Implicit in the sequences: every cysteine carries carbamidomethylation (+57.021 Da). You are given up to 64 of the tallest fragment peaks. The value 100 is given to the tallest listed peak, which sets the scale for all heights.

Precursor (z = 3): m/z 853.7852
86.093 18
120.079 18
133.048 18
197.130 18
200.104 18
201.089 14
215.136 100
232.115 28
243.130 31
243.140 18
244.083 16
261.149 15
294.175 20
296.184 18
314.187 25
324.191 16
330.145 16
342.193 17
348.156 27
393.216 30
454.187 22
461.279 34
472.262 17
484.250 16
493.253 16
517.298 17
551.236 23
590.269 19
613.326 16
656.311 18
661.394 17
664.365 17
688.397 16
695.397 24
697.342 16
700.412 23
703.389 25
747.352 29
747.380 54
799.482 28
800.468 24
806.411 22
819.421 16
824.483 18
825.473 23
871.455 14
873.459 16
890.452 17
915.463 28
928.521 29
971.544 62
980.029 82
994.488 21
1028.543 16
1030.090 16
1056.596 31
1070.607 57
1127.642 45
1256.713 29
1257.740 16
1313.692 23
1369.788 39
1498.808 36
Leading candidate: EIVCVPSYLELWVFYTVWKK 0.90
Formula: C126H183N25O30S; Explained intensity: 34%; Cleavages seen: 8 of 19; Organism: Homo sapiens; Observed mass: 2558.334 Da; Order not shown by the fragments: E1-I2, V3-V5, P6-L9, L11-W12, F14-Y15, T16-V17, W18-K20
Assigned peaks: a2 215.136, y15²⁺ 980.029, y7 971.544, y8 1070.607, y10 1369.788, y11 1498.808, y3 461.279, b2 243.130, internal-PSY 348.156, imm F 120.079, internal-IVCV 472.262, y5 661.394, b3-H2O 324.191, internal-PSY-H2O 330.145

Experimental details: organism=Homo sapiens. The sample: material: induced pluripotent stem cells; strain: 32R1-P32. Digestion enzyme: trypsin. Acquisition instrument: TripleTOF 5600.